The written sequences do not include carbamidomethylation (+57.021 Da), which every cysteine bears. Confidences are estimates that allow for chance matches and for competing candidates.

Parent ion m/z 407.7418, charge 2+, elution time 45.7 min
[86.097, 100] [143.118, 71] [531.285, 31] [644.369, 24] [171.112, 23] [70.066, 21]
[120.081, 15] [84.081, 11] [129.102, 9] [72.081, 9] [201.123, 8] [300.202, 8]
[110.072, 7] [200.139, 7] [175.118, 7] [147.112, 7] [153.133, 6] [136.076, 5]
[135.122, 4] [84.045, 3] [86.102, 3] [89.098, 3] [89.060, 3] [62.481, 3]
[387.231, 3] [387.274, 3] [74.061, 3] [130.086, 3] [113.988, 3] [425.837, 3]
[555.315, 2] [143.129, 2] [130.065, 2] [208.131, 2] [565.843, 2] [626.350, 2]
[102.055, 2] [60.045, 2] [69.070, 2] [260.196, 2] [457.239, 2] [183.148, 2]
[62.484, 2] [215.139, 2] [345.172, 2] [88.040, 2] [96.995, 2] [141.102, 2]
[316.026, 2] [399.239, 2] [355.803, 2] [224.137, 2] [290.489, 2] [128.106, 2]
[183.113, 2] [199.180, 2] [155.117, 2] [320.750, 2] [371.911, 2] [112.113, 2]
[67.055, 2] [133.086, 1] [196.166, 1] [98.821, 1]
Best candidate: GLLGSSFK(+6.02)
Probability correct: 98%
Formula: C31[13C]6H61N9O11
Monoisotopic mass: 813.4692 Da
Mass error: -0.2 ppm
Matched intensity: 62%
Cleavages seen: 5 of 7
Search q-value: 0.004
Taxon: Mus musculus
Residues the ladder does not order: G1-L2, G4-S5
Annotated peaks: 86.10 [L/I immonium] | 143.12 [a2] | 531.29 [y5] | 644.37 [y6] | 171.11 [b2] | 120.08 [F immonium] | 300.20 [y2] | 153.13 [y1] | 135.12 [y1-18] | 387.23 [y3] | 60.05 [S immonium] | 457.24 [y4-17]

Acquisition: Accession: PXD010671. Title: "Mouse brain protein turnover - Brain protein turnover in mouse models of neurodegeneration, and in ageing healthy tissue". Species sampled: Mus musculus. The sample: medium: heavy lysine (13C6-lysine) diet. Digested with trypsin. The peptide ions were fragmented by HCD; the mass spectrometer was Q Exactive.